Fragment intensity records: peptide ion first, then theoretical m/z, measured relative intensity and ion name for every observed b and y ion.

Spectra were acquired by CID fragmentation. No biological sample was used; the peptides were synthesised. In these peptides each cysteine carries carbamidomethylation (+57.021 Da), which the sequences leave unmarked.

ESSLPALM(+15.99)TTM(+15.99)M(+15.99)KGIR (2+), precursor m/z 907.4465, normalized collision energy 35
• Mz 1639.774 Int 93 (b15)
• Mz 1469.668 Int 37 (b13)
• Mz 1397.695 Int 407 (y12)
• Mz 1341.573 Int 37 (b12)
• Mz 1300.642 Int 56 (y11)
• Mz 1229.605 Int 148 (y10)
• Mz 1194.538 Int 19 (b11)
• Mz 1116.521 Int 241 (y9)
• Mz 1047.503 Int 37 (b10)
• Mz 969.486 Int 185 (y8)
• Mz 946.455 Int 19 (b9)
• Mz 868.438 Int 111 (y7)
• Mz 845.407 Int 167 (b8)
• Mz 842.925 Int 259 (y15²⁺)
• Mz 820.391 Int 56 (b15²⁺)
• Mz 799.409 Int 130 (y14²⁺)
• Mz 767.390 Int 167 (y6)
• Mz 763.849 Int 37 (b14²⁺)
• Mz 755.893 Int 148 (y13²⁺)
• Mz 735.338 Int 56 (b13²⁺)
• Mz 699.351 Int 1000 (y12²⁺)
• Mz 698.372 Int 56 (b7)
• Mz 620.355 Int 56 (y5)
• Mz 615.306 Int 19 (y10²⁺)
• Mz 585.288 Int 19 (b6)
• Mz 558.764 Int 56 (y9²⁺)
• Mz 485.246 Int 19 (y8²⁺)
• Mz 473.319 Int 56 (y4)
• Mz 345.224 Int 74 (y3)

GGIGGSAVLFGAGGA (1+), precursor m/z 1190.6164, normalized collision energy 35
• Mz 1101.569 Int 1000 (b14)
• Mz 1076.573 Int 40 (y13)
• Mz 1044.547 Int 260 (b13)
• Mz 987.526 Int 410 (b12)
• Mz 963.489 Int 90 (y12)
• Mz 916.489 Int 70 (b11)
• Mz 906.468 Int 30 (y11)
• Mz 859.467 Int 320 (b10)
• Mz 849.446 Int 30 (y10)
• Mz 762.414 Int 20 (y9)
• Mz 712.399 Int 130 (b9)
• Mz 691.377 Int 60 (y8)
• Mz 599.315 Int 60 (b8)
• Mz 592.309 Int 150 (y7)
• Mz 500.246 Int 20 (b7)
• Mz 479.225 Int 40 (y6)
• Mz 429.209 Int 20 (b6)

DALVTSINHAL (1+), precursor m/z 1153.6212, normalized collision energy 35
• Mz 1038.594 Int 260 (y10)
• Mz 1022.527 Int 1000 (b10)
• Mz 967.557 Int 50 (y9)
• Mz 951.489 Int 580 (b9)
• Mz 854.473 Int 70 (y8)
• Mz 814.430 Int 30 (b8)
• Mz 755.405 Int 140 (y7)
• Mz 700.388 Int 20 (b7)
• Mz 654.357 Int 90 (y6)
• Mz 587.304 Int 20 (b6)
• Mz 567.325 Int 40 (y5)
• Mz 500.271 Int 20 (b5)
• Mz 454.241 Int 90 (y4)
• Mz 399.224 Int 10 (b4)
• Mz 340.198 Int 20 (y3)

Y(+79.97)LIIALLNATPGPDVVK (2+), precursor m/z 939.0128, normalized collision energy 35
• Mz 1730.913 Int 70 (b16)
• Mz 1633.989 Int 130 (y16)
• Mz 1631.844 Int 20 (b15)
• Mz 1532.776 Int 20 (b14)
• Mz 1407.821 Int 140 (y14)
• Mz 1320.696 Int 80 (b12)
• Mz 1294.737 Int 350 (y13)
• Mz 1263.675 Int 40 (b11)
• Mz 1223.699 Int 220 (y12)
• Mz 1166.622 Int 490 (b10)
• Mz 1110.615 Int 350 (y11)
• Mz 1065.574 Int 320 (b9)
• Mz 997.531 Int 480 (y10)
• Mz 994.537 Int 160 (b8)
• Mz 883.488 Int 230 (y9)
• Mz 880.494 Int 350 (b7)
• Mz 817.498 Int 100 (y16²⁺)
• Mz 812.451 Int 420 (y8)
• Mz 767.410 Int 290 (b6)
• Mz 760.956 Int 60 (y15²⁺)
• Mz 711.404 Int 1000 (y7)
• Mz 704.414 Int 40 (y14²⁺)
• Mz 654.326 Int 180 (b5)
• Mz 614.351 Int 50 (y6)
• Mz 612.353 Int 40 (y12²⁺)
• Mz 583.289 Int 130 (b4)
• Mz 557.329 Int 100 (y5)
• Mz 555.811 Int 70 (y11²⁺)
• Mz 499.269 Int 20 (y10²⁺)
• Mz 470.205 Int 150 (b3)
• Mz 460.277 Int 20 (y4)
• Mz 442.248 Int 60 (y9²⁺)
• Mz 357.121 Int 60 (b2)
• Mz 345.250 Int 10 (y3)

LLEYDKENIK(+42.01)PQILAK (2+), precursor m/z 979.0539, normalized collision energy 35
• Mz 1810.995 Int 30 (b15)
• Mz 1739.958 Int 50 (b14)
• Mz 1730.932 Int 20 (y14)
• Mz 1626.874 Int 110 (b13)
• Mz 1601.890 Int 40 (y13)
• Mz 1513.790 Int 40 (b12)
• Mz 1438.826 Int 100 (y12)
• Mz 1385.731 Int 20 (b11)
• Mz 1323.799 Int 170 (y11)
• Mz 1288.678 Int 860 (b10)
• Mz 1195.704 Int 340 (y10)
• Mz 1118.573 Int 340 (b9)
• Mz 1066.662 Int 260 (y9)
• Mz 1005.489 Int 100 (b8)
• Mz 952.619 Int 110 (y8)
• Mz 922.512 Int 40 (y15²⁺)
• Mz 906.001 Int 20 (b15²⁺)
• Mz 891.446 Int 150 (b7)
• Mz 870.483 Int 20 (b14²⁺)
• Mz 865.970 Int 160 (y14²⁺)
• Mz 839.535 Int 530 (y7)
• Mz 813.940 Int 60 (b13²⁺)
• Mz 801.448 Int 230 (y13²⁺)
• Mz 762.403 Int 60 (b6)
• Mz 757.398 Int 20 (b12²⁺)
• Mz 719.917 Int 50 (y12²⁺)
• Mz 693.369 Int 20 (b11²⁺)
• Mz 669.429 Int 1000 (y6)
• Mz 662.403 Int 80 (y11²⁺)
• Mz 634.308 Int 90 (b5)
• Mz 572.377 Int 20 (y5)
• Mz 519.281 Int 20 (b4)
• Mz 444.318 Int 50 (y4)
• Mz 356.218 Int 20 (b3)
• Mz 331.234 Int 70 (y3)